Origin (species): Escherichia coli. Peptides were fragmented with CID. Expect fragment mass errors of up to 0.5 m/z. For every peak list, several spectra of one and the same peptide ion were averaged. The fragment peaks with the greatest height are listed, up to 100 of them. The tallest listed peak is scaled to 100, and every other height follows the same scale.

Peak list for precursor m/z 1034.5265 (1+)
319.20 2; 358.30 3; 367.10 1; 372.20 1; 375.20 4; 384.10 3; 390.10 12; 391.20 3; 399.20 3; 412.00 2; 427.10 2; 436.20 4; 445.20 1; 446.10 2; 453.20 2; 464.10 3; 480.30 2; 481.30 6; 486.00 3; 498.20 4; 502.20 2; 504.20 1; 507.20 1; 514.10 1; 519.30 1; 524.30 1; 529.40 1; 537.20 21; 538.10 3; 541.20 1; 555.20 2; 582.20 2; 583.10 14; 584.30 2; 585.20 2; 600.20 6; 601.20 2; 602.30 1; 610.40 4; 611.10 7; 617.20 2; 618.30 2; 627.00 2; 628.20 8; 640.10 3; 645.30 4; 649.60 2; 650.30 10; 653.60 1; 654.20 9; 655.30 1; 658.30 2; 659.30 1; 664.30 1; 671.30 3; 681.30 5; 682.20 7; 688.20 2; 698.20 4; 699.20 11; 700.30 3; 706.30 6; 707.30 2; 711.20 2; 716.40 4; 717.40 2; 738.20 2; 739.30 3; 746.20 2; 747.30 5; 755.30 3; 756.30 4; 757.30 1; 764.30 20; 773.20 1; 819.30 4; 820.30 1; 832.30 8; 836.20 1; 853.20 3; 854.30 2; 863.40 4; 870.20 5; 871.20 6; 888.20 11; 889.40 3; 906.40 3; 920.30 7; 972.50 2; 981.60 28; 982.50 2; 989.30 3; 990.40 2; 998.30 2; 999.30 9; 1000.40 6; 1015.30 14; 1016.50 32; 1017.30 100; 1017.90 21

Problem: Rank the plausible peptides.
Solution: NGVNLFAGDK
Chance of being right: 99%

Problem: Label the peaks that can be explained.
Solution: 390.10 y4, 391.20 y4 isotope, 537.20 y5, 538.10 y5 isotope, 650.30 y6, 764.30 y7, 888.20 b9, 1016.50 precursor-H2O

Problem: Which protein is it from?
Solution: Glutamine synthetase (glnA, P0A9C5), residues 278 to 287.

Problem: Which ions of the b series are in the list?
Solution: b9.

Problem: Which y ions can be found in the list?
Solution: y4, y5, y6 and y7.

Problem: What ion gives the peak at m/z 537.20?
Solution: The peak at m/z 537.20 belongs to y5, i.e. the last 5 residues (FAGDK), charge 1+.